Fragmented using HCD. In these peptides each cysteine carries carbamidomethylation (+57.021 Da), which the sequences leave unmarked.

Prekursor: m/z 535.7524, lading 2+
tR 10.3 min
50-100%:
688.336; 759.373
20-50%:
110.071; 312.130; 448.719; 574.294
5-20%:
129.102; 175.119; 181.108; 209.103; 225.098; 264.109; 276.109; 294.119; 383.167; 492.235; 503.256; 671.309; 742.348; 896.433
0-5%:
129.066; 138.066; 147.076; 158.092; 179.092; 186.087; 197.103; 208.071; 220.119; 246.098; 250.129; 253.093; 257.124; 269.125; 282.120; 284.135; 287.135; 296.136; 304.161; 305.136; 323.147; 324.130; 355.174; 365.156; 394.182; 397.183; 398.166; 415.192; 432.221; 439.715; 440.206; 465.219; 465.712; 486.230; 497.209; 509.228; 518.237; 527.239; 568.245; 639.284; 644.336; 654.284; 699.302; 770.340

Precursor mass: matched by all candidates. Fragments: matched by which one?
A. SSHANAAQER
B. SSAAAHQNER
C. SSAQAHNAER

Candidate A, SSHANAAQER.

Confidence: firm, 99%
Identified fragments:
175.119 → y(1)
304.161 → y(2)
432.221 → y(3)
503.256 → y(4)
574.294 → y(5)
688.336 → y(6)
759.373 → y(7)
896.433 → y(8)
448.719 → y(8)^2+
492.235 → y(9)^2+
312.130 → b(3)
383.167 → b(4)
497.209 → b(5)
568.245 → b(6)
639.284 → b(7)
158.092 → y(1)-NH3
287.135 → y(2)-NH3
415.192 → y(3)-NH3
486.230 → y(4)-NH3
671.309 → y(6)-NH3
742.348 → y(7)-NH3
439.715 → y(8)-H2O^2+
440.206 → y(8)-NH3^2+
294.119 → b(3)-H2O
365.156 → b(4)-H2O
147.076 → a(2)
284.135 → a(3)
355.174 → a(4)
527.239 → parent-NH3^2+
181.108 → int. HA-CO
186.087 → int. AN
197.103 → int. SH-CO
209.103 → int. HA
225.098 → int. SH
257.124 → int. ANA
296.136 → int. SHA
323.147 → int. HAN
394.182 → int. HANA
110.071 → immonium H